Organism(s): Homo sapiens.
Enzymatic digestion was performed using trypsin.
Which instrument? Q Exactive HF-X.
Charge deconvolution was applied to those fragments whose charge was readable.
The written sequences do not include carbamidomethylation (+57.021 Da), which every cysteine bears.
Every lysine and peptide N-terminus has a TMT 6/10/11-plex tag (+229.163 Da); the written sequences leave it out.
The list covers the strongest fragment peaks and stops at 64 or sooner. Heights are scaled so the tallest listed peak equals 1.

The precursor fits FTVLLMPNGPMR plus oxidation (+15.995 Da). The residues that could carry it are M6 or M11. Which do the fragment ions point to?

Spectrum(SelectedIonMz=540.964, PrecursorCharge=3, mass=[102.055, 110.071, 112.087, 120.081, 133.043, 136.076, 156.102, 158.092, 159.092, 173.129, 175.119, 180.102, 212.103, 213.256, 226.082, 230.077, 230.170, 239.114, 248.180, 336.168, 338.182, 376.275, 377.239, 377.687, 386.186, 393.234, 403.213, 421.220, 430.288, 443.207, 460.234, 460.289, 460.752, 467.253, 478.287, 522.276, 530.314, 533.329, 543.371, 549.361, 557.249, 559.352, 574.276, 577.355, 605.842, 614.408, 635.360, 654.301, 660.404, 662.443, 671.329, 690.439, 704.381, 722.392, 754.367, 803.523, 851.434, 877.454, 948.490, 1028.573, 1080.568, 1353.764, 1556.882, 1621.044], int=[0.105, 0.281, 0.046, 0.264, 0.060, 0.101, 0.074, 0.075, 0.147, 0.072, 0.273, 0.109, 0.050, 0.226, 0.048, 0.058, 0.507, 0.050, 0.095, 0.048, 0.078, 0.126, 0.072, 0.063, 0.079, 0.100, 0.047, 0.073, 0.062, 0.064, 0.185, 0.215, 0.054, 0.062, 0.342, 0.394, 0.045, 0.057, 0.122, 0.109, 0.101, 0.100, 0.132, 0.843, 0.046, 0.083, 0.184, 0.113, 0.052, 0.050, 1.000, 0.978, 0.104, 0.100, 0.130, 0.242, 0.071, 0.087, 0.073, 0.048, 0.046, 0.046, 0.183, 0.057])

When tested against y4 at 460.234, y5 at 574.276 and y6 at 671.329, the placement at M6 holds and the placement at M11 does not. M6 is the site: FTVLLM[Oxidation]PNGPMR.

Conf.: 0.99
Interpreted peaks: 112.087: imm(R-NH3), 120.081: imm(F), 158.092: y1-NH3, 175.119: y1, 212.103: int(PN), 230.170: whole tag, 336.168: y6++, 377.239: b1, 386.186: y3-NH3, 403.213: y3, 443.207: y4-NH3, 460.234: y4, 478.287: b2, 549.361: a3, 557.249: y5-NH3, 574.276: y5, 577.355: b3, 654.301: y6-NH3, 662.443: a4, 671.329: y6, 690.439: b4, 754.367: y7-CH4SO, 803.523: b5